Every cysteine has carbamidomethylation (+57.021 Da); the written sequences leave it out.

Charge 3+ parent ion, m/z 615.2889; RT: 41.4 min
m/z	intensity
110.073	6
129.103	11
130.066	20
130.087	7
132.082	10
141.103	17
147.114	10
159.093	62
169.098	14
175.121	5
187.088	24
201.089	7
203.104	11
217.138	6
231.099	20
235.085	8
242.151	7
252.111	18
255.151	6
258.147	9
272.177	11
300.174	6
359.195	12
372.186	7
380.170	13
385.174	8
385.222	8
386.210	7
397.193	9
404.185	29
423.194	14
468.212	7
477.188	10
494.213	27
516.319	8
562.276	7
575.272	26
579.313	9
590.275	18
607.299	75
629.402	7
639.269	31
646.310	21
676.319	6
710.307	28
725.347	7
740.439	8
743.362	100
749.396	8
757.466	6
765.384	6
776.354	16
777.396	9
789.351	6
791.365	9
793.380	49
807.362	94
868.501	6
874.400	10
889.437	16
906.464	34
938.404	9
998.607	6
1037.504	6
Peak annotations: [(147.114, "y1+ +K"), (423.194, "y3+ +M[Oxidation]E"), (639.269, "y5+ +SE"), (710.307, "y6+ +A"), (807.362, "y7+ +P"), (404.185, "y7++"), (938.404, "y8+ +M"), (252.111, "b2+ +NH"), (380.170, "b3+ +Q"), (494.213, "b4+ +N"), (607.299, "b5+ +I"), (793.380, "b6+ +W"), (397.193, "b6++"), (906.464, "b7+ +L"), (1037.504, "b8+ +M"), (129.103, "y1-H2O+"), (130.087, "y1-NH3+"), (258.147, "y2-H2O+"), (359.195, "y3-CH4SO+"), (575.272, "y5-CH4SO+"), (646.310, "y6-CH4SO+"), (743.362, "y7-CH4SO+"), (789.351, "y7-H2O+"), (372.186, "y7-CH4SO++"), (874.400, "y8-CH4SO+"), (235.085, "b2-NH3+"), (477.188, "b4-NH3+"), (590.275, "b5-NH3+"), (776.354, "b6-NH3+"), (889.437, "b7-NH3+"), (765.384, "a6+"), (141.103, "int(PA-CO)"), (169.098, "int(PA)"), (272.177, "int(IW-CO)"), (300.174, "int(IW)"), (385.174, "int(PASE)"), (110.073, "H immonium"), (159.093, "W immonium")]
Sequence: NHQNIWLMPASEM[Oxidation]EK
Certainty: very strong
Calculated monoisotopic mass: 1842.8393 Da
Error: +3.0 ppm
Protein: DNA replication ATP-dependent helicase/nuclease DNA2 (DNA2, P51530)
Protein positions: 460-474
Precursor neutral mass: 1842.845 Da
Order not shown by the fragments: N1-H2, S11-E12, M13-E14

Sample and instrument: Sample: Homo sapiens. Protein digestion was performed with trypsin. These are HCD spectra.